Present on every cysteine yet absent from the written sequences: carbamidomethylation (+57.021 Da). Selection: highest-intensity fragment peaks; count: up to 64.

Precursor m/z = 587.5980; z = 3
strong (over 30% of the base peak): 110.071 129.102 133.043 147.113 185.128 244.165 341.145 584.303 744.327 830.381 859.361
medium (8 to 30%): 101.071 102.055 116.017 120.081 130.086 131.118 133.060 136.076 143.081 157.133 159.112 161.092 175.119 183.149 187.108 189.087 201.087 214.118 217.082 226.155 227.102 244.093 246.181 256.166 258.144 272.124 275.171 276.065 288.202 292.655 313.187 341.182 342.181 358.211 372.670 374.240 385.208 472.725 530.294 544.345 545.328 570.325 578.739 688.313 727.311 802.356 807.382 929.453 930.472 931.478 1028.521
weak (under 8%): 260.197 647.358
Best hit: IAAESSENVDCPENPK via the M+1 peak (90%)
Modifications: only the fixed ones
Molecular formula: C71H114N20O30S
Monoisotopic mass: 1758.7730 Da
Bonds covered: 11 of 15
From protein: Leucine-rich repeat flightless-interacting protein 1 (LRRFIP1, Q32MZ4)
Protein positions: 634-649
Organism: Homo sapiens
Measured neutral mass: 1759.772 Da (M+1 peak)
Residues whose order the peaks leave open: I1-A2, S5-E7, P12-E13
What each peak is: 102.055 is imm E | 129.102 is y1-H2O | 130.086 is y1-NH3 | 133.043 is imm C(cam) | 147.113 is y1 | 157.133 is a2 | 185.128 is b2 | 226.155 is y2-H2O | 244.165 is y2 | 256.166 is b3 | 272.124 is AAE internal | 292.655 is y5(2+) | 341.145 is PEN internal | 341.182 is y3-NH3 | 358.211 is y3 | 372.670 is y6(2+) | 385.208 is b4 | 584.303 is y5 | 688.313 is b7 | 727.311 is y6-NH3 | 744.327 is y6 | 802.356 is b8 | 859.361 is y7

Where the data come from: The sample is from Homo sapiens. Experimental condition: material: cell line; strain: TYKNUCP. Cleaved with trypsin. Fragment ions were generated by HCD.